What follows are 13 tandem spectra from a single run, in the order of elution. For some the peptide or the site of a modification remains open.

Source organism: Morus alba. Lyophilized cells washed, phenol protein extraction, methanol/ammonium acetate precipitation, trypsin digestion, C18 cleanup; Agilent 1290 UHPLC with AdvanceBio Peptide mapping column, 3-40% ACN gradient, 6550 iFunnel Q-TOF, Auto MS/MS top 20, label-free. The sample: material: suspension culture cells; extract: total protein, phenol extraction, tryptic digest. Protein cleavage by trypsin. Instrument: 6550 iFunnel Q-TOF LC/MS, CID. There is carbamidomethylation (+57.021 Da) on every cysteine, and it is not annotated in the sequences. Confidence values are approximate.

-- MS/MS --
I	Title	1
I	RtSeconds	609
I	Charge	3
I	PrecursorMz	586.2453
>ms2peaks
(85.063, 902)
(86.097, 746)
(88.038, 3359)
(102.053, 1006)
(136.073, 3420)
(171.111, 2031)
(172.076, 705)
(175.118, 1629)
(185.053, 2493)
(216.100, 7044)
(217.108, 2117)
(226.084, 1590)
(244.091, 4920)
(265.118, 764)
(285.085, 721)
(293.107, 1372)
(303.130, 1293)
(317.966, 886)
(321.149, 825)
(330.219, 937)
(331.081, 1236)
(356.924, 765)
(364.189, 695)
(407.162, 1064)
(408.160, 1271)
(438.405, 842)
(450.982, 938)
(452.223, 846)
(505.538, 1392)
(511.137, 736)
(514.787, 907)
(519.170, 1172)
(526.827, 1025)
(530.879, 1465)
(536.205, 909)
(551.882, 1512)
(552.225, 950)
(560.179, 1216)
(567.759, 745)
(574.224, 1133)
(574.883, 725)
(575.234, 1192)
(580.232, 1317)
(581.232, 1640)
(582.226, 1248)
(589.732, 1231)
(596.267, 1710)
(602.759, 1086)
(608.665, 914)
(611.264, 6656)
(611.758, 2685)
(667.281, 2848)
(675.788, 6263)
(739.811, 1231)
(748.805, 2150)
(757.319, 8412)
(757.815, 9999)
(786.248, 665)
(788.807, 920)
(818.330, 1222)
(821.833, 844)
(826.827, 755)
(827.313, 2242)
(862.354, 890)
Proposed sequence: NEYESSQGEHGSGYGR
Match probability: 99%
Formula: C71H101N23O30
Bond coverage: 8 of 15
Protein: Pro-resilin (L484_013569, W9QPR4)
Annotated peaks:
y1: 175.12
y4: 452.22
y6: 596.27
y11²⁺: 567.76
y12²⁺: 611.26
y13²⁺: 675.79
y14²⁺: 757.32
y15²⁺: 821.83
b2: 244.09
b3: 407.16
b4: 536.21
b10²⁺: 581.23
y12-NH3²⁺: 602.76
y13-NH3²⁺: 667.28
y14-NH3²⁺: 748.81
b2-H2O: 226.08
b4-NH3: 519.17
a2: 216.10
p-H2O³⁺: 580.23
internal-SSQ: 303.13
Imm-Y: 136.07
y14²⁺+i: 757.82

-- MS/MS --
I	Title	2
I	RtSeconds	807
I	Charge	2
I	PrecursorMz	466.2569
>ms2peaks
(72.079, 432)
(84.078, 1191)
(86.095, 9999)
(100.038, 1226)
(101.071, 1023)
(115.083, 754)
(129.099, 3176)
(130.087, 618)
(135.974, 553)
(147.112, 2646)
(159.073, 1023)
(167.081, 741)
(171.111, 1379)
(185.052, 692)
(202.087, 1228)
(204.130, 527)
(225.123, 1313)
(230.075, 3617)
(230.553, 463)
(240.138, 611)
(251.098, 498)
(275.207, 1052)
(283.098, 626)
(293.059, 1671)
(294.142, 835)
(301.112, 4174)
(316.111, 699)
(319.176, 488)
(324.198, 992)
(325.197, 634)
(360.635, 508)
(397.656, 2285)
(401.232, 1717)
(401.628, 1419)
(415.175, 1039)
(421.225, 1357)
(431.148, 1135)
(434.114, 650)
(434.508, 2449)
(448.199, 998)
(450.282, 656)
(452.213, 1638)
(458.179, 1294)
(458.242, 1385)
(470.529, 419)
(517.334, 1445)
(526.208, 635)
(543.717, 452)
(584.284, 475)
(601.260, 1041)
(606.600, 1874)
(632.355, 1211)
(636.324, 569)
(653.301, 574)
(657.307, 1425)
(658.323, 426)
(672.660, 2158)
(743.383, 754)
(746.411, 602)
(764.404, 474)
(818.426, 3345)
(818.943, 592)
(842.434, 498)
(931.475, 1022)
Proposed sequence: LGEDIEKK
Match probability: 98%
Formula: C40H70N10O15
Bond coverage: 6 of 7
Protein: 3-oxoacyl-[acyl-carrier-protein] reductase (L484_006908, W9RYU2)
Annotated peaks:
y1: 147.11
y2: 275.21
y4: 517.33
y5: 632.36
y7: 818.43
b2: 171.11
b4: 415.18
b6: 657.31
y1-NH3: 130.09
y6-H2O: 743.38
Imm-L/I: 86.10

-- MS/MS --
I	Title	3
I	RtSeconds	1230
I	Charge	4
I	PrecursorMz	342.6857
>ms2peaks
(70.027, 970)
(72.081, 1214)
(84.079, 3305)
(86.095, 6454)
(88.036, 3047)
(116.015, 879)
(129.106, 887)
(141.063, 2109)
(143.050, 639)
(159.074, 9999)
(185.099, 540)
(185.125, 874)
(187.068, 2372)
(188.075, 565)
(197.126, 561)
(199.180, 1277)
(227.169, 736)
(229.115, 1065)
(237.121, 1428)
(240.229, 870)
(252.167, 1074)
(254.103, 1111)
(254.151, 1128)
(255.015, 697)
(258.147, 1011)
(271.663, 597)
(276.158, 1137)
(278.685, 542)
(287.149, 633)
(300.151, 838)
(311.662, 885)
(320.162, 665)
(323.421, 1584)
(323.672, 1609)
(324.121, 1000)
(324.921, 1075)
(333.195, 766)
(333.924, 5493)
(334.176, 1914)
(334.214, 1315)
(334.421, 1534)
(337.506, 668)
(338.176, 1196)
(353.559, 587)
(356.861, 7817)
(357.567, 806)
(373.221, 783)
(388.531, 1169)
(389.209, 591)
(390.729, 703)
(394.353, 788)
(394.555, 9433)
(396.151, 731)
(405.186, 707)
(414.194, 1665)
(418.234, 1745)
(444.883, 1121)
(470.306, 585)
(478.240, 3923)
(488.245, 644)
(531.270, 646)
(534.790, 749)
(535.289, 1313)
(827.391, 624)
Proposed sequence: DALIKGEEHVEK
Match probability: 90%
Formula: C59H98N16O21
Bond coverage: 6 of 11
Protein: Pectinesterase (L484_017990, W9R269)
Annotated peaks:
y2: 276.16
y7: 827.39
y7²⁺: 414.19
y8²⁺: 478.24
y9²⁺: 534.79
y9³⁺: 356.86
y10³⁺: 394.56
y11³⁺: 418.23
b2: 187.07
b3: 300.15
y2-H2O: 258.15
y7-H2O²⁺: 405.19
b9-H2O²⁺: 488.25
a2: 159.07
p-H2O⁴⁺: 338.18
internal-EEH: 396.15
Imm-V: 72.08
Imm-K-NH3: 84.08
Imm-L/I: 86.10

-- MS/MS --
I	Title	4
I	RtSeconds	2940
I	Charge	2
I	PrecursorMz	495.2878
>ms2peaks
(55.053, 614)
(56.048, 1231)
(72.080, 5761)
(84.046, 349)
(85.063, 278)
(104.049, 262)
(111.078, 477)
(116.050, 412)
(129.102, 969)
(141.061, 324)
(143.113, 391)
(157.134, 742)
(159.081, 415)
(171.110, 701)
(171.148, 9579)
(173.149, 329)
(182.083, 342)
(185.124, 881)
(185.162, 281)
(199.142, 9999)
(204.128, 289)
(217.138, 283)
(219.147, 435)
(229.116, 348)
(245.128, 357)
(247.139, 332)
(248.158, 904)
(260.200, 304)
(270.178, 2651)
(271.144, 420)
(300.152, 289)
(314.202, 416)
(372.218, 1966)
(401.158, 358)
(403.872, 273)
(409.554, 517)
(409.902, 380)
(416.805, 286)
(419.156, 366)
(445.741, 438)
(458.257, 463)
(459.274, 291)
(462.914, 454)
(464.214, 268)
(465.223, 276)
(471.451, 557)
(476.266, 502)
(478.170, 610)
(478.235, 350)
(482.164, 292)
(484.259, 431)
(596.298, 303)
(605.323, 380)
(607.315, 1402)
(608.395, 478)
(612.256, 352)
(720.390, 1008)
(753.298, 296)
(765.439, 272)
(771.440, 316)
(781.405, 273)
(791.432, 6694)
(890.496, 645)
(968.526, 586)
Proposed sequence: VVAIMLDTK
Match probability: 99%
Formula: C44H80N10O13S
Bond coverage: 6 of 8
Protein: Pyruvate kinase (L484_023313, W9RWF7)
Annotated peaks:
y2: 248.16
y4: 476.27
y5: 607.32
y6: 720.39
y7: 791.43
y8: 890.50
b2: 199.14
b3: 270.18
y1-H2O: 129.10
y4-H2O: 458.26
a2: 171.15
internal-VA: 171.11
internal-LD: 229.12
internal-IM: 245.13
Imm-V: 72.08
Imm-M: 104.05

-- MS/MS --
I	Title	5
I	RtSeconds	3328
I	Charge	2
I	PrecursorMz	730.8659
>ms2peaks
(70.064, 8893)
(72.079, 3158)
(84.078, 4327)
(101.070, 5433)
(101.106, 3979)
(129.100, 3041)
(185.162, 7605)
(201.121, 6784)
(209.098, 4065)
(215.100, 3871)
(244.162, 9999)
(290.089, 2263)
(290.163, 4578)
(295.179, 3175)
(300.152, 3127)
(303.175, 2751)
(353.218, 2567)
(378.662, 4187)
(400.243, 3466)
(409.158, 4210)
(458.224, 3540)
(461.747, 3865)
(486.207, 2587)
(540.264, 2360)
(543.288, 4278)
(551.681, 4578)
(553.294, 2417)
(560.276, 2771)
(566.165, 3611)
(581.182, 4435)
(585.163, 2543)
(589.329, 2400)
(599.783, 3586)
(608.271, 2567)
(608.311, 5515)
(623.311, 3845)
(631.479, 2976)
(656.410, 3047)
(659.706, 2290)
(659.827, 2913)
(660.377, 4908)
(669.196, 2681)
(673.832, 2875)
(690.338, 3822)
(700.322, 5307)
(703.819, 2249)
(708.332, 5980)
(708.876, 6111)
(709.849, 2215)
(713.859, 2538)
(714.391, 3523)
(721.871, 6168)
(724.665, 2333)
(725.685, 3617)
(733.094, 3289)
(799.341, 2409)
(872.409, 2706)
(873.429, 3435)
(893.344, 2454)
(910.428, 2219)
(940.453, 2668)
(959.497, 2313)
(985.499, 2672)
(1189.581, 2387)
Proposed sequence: SLSTSLTYSFAQR
Match probability: 90%
Formula: C64H101N17O22
Bond coverage: 6 of 12
Protein: Branched-chain-amino-acid aminotransferase-like protein 2 (L484_020649, W9S953)
Annotated peaks:
y2: 303.18
y5: 608.31
y7: 872.41
y8: 985.50
b2: 201.12
b9: 940.45
b5-H2O: 458.22
Imm-Q: 101.07

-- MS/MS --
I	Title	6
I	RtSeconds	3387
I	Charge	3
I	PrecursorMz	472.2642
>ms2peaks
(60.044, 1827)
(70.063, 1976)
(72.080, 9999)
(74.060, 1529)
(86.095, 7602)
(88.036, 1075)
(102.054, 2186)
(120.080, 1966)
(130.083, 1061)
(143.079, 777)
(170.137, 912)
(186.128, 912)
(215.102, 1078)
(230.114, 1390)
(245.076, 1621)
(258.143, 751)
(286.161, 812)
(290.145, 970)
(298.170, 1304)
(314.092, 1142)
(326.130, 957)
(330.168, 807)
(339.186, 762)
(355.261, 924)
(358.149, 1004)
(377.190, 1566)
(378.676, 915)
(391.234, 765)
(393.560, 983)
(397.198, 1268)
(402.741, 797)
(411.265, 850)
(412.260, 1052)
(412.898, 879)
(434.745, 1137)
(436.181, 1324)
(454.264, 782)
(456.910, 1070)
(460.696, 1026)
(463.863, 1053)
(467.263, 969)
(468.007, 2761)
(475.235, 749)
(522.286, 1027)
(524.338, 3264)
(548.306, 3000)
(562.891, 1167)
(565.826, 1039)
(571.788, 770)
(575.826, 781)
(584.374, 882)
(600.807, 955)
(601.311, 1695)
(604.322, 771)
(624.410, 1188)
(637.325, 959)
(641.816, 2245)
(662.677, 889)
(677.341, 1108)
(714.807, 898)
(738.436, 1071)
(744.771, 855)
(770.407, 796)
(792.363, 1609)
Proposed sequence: LPSILVDESSVQK
Match probability: 99%
Formula: C62H107N15O22
Bond coverage: 6 of 12
Protein: Proteasome subunit alpha type (L484_009634, W9R4F2)
Annotated peaks:
y1²⁺: 74.06
y5: 548.31
y6: 677.34
y7: 792.36
b4: 411.27
b5: 524.34
b7: 738.44
y2-NH3: 258.14
y6-H2O²⁺: 330.17
Imm-S: 60.04
Imm-P: 70.06
Imm-V: 72.08
Imm-L/I: 86.10
Imm-E: 102.05

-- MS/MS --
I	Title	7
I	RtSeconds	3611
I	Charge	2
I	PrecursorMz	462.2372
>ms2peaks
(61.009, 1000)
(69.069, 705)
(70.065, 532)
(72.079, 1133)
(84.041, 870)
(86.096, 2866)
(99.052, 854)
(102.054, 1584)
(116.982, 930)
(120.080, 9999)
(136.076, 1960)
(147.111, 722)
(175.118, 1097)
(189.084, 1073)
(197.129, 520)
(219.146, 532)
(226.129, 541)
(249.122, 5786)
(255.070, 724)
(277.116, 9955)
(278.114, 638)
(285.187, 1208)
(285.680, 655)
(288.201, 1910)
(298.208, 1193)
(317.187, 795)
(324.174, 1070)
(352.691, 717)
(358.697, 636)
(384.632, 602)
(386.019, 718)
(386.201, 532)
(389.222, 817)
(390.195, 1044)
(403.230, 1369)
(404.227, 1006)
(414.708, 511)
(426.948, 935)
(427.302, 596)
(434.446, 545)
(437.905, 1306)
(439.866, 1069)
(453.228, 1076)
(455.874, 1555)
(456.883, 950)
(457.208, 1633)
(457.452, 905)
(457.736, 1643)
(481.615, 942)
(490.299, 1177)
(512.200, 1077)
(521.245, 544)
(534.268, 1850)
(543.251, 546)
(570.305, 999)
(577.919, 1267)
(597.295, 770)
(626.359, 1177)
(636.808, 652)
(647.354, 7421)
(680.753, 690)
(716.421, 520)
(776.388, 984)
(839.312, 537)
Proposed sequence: FELMDIR
Match probability: 99%
Formula: C41H66N10O12S
Bond coverage: 6 of 6
Protein: Protein MEMO1 (L484_008520, W9RJB8)
Annotated peaks:
y1: 175.12
y2: 288.20
y3: 403.23
y4: 534.27
y5: 647.35
y5²⁺: 324.17
y6: 776.39
b2: 277.12
b3: 390.20
b4: 521.25
y3-NH3: 386.20
a2: 249.12
p-H2O²⁺: 453.23
Imm-L/I: 86.10
Imm-E: 102.05
Imm-F: 120.08

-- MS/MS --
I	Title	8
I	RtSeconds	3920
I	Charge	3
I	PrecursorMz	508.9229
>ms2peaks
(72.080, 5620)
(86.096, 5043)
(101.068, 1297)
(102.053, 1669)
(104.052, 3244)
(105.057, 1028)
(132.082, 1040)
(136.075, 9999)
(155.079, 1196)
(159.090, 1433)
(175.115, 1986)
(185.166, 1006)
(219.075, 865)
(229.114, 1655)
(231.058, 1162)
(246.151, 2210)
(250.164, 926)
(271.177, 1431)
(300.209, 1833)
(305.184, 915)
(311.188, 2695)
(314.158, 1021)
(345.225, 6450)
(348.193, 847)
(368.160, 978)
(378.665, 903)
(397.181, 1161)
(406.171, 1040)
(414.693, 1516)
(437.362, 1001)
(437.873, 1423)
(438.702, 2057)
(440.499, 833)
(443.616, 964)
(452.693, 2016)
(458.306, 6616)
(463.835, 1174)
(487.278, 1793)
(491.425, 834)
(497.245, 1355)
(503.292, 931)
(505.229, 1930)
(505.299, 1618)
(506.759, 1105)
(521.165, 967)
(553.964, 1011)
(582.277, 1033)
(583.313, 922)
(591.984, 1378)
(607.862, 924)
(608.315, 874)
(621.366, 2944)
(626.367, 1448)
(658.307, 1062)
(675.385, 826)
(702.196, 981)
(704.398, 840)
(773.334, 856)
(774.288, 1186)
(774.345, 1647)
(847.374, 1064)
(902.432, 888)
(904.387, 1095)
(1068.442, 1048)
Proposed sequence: WKLDDDMYLVAR
Match probability: 90%
Formula: C69H105N17O20S
Bond coverage: 7 of 11
Protein: Eukaryotic translation initiation factor 3 subunit D (L484_017733, W9SMB7)
Annotated peaks:
y1: 175.12
y2: 246.15
y3: 345.23
y4: 458.31
y5: 621.37
y5²⁺: 311.19
b5: 658.31
b6: 773.33
b7: 904.39
b7²⁺: 452.69
b6-NH3²⁺: 378.67
internal-LD: 229.11
internal-DD: 231.06
Imm-V: 72.08
Imm-L/I: 86.10
Imm-M: 104.05
Imm-Y: 136.08
Imm-W: 159.09

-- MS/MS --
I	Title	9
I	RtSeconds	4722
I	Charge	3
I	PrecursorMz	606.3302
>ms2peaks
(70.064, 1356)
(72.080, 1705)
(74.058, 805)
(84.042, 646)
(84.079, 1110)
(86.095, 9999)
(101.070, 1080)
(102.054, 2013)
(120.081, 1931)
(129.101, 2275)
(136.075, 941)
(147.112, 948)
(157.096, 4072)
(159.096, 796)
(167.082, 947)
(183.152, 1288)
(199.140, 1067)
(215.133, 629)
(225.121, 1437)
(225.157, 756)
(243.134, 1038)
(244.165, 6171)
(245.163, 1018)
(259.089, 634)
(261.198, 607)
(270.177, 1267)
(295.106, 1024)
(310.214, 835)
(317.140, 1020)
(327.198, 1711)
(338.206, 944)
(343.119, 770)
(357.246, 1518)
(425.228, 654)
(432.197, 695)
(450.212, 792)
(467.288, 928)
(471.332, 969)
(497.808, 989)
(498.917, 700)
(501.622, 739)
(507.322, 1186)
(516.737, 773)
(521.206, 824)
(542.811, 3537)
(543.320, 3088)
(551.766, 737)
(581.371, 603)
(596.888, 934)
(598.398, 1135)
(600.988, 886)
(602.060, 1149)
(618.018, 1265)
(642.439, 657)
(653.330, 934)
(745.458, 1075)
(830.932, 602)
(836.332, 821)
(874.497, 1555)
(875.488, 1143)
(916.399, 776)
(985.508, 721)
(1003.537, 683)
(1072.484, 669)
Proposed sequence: GVLLESGSAEEFQLLPK
Match probability: 99%
Formula: C82H133N19O27
Bond coverage: 10 of 16
Protein: monodehydroascorbate reductase (NADH) (L484_024220, W9QH91)
Annotated peaks:
y1: 147.11
y1²⁺: 74.06
y2: 244.17
y3: 357.25
y5: 598.40
y6: 745.46
y7: 874.50
y8: 1003.54
y12²⁺: 653.33
y15²⁺: 830.93
b2: 157.10
b3: 270.18
y5-NH3: 581.37
a2: 129.10
internal-LE-H2O: 225.12
internal-LE: 243.13
internal-EE: 259.09
Imm-P: 70.06
Imm-V: 72.08
Imm-K-NH3: 84.08
Imm-L/I: 86.10
Imm-Q: 101.07
Imm-E: 102.05
Imm-F: 120.08

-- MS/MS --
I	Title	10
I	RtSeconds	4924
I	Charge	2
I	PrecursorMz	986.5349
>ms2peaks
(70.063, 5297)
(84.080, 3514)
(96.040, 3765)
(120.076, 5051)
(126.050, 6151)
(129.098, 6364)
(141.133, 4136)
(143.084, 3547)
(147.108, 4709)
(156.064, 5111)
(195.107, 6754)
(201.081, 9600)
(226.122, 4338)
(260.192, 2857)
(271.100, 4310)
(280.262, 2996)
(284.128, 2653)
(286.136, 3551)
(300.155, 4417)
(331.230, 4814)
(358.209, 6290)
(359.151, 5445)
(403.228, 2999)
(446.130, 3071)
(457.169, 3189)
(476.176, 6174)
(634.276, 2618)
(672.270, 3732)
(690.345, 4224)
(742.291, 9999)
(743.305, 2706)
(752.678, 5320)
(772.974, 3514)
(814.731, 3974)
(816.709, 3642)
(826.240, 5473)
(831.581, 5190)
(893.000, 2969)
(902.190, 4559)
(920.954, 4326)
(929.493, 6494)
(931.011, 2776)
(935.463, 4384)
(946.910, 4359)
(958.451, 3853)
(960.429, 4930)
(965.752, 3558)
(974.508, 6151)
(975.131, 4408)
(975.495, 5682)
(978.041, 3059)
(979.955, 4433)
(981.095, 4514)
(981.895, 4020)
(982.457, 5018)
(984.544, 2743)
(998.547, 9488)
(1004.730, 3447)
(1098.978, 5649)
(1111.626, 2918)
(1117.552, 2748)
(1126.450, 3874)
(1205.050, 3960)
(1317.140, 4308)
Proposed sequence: KVEVEEFLPAEAAIDAIK
Match probability: 60%
Competing matches: something else 40%
Annotated peaks:
y2: 260.19
y3: 331.23
y10: 998.55
y11: 1111.63
b8: 974.51
Imm-P: 70.06
Imm-K-NH3: 84.08

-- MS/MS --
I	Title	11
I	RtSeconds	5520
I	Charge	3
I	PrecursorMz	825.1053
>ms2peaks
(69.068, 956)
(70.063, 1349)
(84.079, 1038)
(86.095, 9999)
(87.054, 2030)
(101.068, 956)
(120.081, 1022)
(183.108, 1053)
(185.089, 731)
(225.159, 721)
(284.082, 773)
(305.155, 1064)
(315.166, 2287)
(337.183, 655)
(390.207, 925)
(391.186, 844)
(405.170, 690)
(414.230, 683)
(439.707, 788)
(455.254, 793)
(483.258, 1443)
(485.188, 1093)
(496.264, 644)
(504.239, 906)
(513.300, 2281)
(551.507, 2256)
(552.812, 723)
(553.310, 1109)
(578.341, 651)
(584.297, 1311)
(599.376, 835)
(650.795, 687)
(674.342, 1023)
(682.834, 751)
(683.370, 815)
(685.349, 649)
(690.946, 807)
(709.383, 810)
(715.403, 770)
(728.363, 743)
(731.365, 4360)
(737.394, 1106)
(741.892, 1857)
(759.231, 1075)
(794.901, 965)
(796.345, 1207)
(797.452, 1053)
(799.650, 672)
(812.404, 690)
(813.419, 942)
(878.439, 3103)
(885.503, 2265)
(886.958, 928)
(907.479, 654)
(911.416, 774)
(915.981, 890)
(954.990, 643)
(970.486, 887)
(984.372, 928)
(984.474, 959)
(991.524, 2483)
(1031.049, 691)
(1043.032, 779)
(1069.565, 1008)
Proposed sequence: VSQVVTSLADPSANIIFGAVVDDR
Match probability: 99%
Formula: C108H177N29O37
Bond coverage: 13 of 23
Protein: Cell division protein FtsZ-1-like protein (L484_014029, W9RBJ2)
Annotated peaks:
y3: 405.17
y4: 504.24
y6: 674.34
y7: 731.37
y8: 878.44
y9: 991.52
y9²⁺: 496.26
y10²⁺: 552.81
y14²⁺: 737.39
y15²⁺: 794.90
y17²⁺: 886.96
b3: 315.17
b4: 414.23
b5: 513.30
b9: 885.50
b7-H2O: 683.37
b8-NH3: 797.45
internal-PSANI: 483.26
Imm-P: 70.06
Imm-L/I: 86.10
Imm-N: 87.05
Imm-F: 120.08

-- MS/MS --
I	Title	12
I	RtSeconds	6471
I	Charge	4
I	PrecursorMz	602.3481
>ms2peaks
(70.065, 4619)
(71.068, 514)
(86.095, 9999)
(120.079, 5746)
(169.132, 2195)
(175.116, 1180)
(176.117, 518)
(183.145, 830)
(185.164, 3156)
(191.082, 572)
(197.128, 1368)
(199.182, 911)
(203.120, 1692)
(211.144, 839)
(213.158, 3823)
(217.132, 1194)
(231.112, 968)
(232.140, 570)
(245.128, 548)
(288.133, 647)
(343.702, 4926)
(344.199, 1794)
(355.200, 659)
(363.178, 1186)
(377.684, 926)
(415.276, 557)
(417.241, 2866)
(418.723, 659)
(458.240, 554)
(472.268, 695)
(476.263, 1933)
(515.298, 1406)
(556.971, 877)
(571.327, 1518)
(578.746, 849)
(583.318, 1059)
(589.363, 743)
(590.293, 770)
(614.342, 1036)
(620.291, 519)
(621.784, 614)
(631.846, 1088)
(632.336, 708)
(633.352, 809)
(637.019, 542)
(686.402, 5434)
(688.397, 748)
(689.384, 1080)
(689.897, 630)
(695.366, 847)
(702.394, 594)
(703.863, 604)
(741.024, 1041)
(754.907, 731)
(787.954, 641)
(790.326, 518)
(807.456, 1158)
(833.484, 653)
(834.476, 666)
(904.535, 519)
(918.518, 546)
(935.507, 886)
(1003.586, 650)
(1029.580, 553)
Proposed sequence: LVMVGAPEKPLELPVFPLLMGR
Match probability: 90%
Formula: C113H188N26O27S2
Bond coverage: 10 of 21
Protein: mannitol dehydrogenase (L484_002334, W9R066)
Annotated peaks:
y1: 175.12
y2: 232.14
y3: 363.18
y4: 476.26
y6: 686.40
y6²⁺: 343.70
y7: 833.48
y7²⁺: 417.24
y9: 1029.58
y9²⁺: 515.30
y16²⁺: 918.52
y19³⁺: 688.40
b2: 213.16
b3: 344.20
b6: 571.33
b13²⁺: 689.38
a2: 185.16
internal-PV-CO: 169.13
internal-PV: 197.13
internal-PL: 211.14
internal-FP-CO: 217.13
internal-FP: 245.13
Imm-P: 70.07
Imm-L/I: 86.10
Imm-F: 120.08
Imm-P+i: 71.07

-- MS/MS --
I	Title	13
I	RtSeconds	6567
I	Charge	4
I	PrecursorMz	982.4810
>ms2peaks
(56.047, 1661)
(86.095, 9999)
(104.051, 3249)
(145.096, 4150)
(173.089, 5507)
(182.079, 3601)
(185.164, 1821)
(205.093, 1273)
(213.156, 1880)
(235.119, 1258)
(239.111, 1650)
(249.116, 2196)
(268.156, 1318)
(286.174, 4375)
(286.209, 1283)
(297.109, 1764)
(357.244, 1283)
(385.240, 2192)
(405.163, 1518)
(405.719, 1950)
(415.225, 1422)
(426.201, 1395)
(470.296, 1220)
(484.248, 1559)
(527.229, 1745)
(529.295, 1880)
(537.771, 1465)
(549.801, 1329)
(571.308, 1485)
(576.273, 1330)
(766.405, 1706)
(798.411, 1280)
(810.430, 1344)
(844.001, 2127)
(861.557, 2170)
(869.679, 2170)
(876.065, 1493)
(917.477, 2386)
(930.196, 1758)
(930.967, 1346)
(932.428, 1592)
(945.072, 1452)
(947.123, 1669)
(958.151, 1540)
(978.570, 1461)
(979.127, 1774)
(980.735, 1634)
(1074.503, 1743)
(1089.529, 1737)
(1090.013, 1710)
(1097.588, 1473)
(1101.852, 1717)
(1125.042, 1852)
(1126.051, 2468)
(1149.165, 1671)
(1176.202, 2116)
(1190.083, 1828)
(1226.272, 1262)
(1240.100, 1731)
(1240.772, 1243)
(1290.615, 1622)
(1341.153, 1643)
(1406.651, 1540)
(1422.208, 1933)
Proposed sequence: TALVDAASVSSLMTTTEAVVVELPKDDKDVPAMGGMDY
Match probability: 90%
Formula: C168H276N40O61S3
Bond coverage: 13 of 37
Protein: Chaperonin CPN60-2 (L484_026880, W9R5Z3)
Annotated peaks:
y1: 182.08
y2: 297.11
y20²⁺: 1089.53
y21²⁺: 1125.04
y23²⁺: 1240.10
y24²⁺: 1290.62
y25²⁺: 1341.15
y26²⁺: 1406.65
b2: 173.09
b3: 286.17
b4: 385.24
b6: 571.31
b28³⁺: 958.15
y17-NH3²⁺: 932.43
b9-H2O: 810.43
b12-H2O: 1097.59
a2: 145.10
Imm-L/I: 86.10
Imm-M: 104.05